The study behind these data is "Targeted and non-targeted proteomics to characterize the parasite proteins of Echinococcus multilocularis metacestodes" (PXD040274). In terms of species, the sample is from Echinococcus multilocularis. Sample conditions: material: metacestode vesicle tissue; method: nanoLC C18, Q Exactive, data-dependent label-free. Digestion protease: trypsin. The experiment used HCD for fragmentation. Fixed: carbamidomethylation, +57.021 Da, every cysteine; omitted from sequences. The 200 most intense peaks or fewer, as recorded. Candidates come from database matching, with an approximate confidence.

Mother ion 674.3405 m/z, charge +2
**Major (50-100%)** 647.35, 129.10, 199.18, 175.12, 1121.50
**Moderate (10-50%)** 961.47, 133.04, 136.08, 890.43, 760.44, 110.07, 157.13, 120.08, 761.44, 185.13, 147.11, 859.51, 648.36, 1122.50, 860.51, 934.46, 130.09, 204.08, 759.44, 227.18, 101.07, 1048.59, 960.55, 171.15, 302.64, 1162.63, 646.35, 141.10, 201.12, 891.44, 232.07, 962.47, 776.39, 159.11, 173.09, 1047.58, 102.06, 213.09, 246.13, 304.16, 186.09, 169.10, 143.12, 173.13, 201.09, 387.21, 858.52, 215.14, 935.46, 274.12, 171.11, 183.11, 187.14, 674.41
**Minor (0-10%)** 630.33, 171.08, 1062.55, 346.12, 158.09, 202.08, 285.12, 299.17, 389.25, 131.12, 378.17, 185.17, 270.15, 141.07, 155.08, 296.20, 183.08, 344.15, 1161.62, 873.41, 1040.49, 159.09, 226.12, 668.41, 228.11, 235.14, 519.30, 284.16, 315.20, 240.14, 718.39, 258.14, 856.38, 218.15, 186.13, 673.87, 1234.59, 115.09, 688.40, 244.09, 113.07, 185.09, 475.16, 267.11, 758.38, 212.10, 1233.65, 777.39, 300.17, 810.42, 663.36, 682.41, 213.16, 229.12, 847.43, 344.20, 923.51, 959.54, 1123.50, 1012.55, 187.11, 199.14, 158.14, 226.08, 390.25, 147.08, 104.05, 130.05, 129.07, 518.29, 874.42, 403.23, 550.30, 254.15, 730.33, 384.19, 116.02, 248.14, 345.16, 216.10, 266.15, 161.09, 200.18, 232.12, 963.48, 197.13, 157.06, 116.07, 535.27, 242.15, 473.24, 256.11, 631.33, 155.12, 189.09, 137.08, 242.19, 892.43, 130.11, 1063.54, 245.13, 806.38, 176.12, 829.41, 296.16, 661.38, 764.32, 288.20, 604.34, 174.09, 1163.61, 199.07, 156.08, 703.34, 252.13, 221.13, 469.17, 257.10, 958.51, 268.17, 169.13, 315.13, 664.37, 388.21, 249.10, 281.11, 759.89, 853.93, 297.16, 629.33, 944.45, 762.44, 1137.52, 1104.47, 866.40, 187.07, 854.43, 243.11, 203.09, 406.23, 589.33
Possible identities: {"ILCANEPFVER": "almost certain, 99%"}
Molecular formula: C59H94N16O18S
Mass error: +0.9 ppm
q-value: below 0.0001
Precursor neutral mass: 1346.666 Da
Order not shown by the fragments: none
Peaks accounted for: 175.12: y1; 304.16: y2; 403.23: y3; 550.30: y4; 647.35: y5; 776.39: y6; 890.43: y7; 961.47: y8; 1121.50: y9; 1234.59: y10; 227.18: b2; 387.21: b3; 158.09: y1-NH3; 629.33: y5-H2O; 630.33: y5-NH3; 758.38: y6-H2O; 873.41: y7-NH3; 944.45: y8-NH3; 1104.47: y9-NH3; 199.18: a2; 315.13: int. ANE; 344.20: int. PFV; 345.16: int. LCA; 346.12: int. CAN; 473.24: int. EPFV; 475.16: int. CANE; 102.06: Imm-E; 120.08: Imm-F; 133.04: Imm-C(cam); 176.12: y1 iso1; 200.18: a2 iso1; 388.21: b3 iso1; 631.33: y5-NH3 iso1; 648.36: y5 iso1; 777.39: y6 iso1; 874.42: y7-NH3 iso1; 891.44: y7 iso1; 962.47: y8 iso1; 963.48: y8 iso2; 1122.50: y9 iso1; 1123.50: y9 iso2